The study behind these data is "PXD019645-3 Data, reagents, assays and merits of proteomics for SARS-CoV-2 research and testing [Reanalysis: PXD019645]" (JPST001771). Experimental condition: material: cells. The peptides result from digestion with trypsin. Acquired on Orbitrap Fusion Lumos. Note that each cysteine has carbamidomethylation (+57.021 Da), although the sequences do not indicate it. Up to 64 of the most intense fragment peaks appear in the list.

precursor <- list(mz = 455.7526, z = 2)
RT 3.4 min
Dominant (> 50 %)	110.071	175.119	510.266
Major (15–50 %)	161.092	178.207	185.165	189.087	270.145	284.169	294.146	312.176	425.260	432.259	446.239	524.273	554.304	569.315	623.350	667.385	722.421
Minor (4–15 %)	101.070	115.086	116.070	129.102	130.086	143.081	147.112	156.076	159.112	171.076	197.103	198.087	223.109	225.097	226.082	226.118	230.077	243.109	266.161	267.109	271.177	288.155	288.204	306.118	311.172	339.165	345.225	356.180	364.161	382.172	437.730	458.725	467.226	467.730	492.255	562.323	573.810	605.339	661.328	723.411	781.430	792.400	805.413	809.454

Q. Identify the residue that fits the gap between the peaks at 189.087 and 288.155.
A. For a gap of 99.068, the match is valine (V), with residue mass 99.068.

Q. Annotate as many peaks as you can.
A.
ion	m/z
y1	147.11
y2	284.17
y4	510.27
y5	623.35
y5++	312.18
y6	722.42
y7	809.45
b2	189.09
b3	288.16
y1-H2O	129.10
y1-NH3	130.09
y2-H2O	266.16
y4-H2O	492.26
y5-H2O	605.34
b2-H2O	171.08
b3-H2O	270.15
a2	161.09
internal-EH	267.11
internal-PEH	364.16
Imm-H	110.07

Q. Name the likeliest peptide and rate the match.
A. TSVLPEHK (very strong, 99%)

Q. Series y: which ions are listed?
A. y1, y2, y4, y5, y6 and y7.

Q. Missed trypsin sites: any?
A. No missed cleavages.